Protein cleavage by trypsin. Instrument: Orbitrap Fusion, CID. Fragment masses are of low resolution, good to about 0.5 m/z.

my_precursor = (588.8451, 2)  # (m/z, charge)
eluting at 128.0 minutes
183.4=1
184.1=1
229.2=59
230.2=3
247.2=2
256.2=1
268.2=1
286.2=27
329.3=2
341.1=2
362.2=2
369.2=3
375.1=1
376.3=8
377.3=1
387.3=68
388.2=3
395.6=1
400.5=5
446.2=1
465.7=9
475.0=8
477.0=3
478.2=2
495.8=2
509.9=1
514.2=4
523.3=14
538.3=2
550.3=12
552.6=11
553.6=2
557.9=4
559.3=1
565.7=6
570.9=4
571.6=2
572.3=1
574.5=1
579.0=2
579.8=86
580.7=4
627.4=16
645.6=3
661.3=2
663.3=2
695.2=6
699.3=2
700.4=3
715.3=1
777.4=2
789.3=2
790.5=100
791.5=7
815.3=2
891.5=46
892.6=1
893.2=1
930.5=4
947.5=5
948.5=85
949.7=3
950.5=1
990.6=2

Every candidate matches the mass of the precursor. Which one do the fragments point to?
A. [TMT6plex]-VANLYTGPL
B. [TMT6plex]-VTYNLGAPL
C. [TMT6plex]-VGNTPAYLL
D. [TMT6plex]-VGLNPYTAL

Chosen: A ([TMT6plex]-VANLYTGPL). b and y ions that find a matching peak: 13 for A, 3 for B, 2 for C and 2 for D.

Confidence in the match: firm, 99%
Marked peaks: 229.2 (y2), 286.2 (y3), 329.3 (b1), 369.2 (y4-H2O), 387.3 (y4), 388.2 (y4 isotope), 514.2 (b3), 550.3 (y5), 579.8 (precursor-H2O 2+), 627.4 (b4), 663.3 (y6), 790.5 (b5), 791.5 (b5 isotope), 891.5 (b6), 892.6 (b6 isotope), 930.5 (b7-H2O), 948.5 (b7), 949.7 (b7 isotope)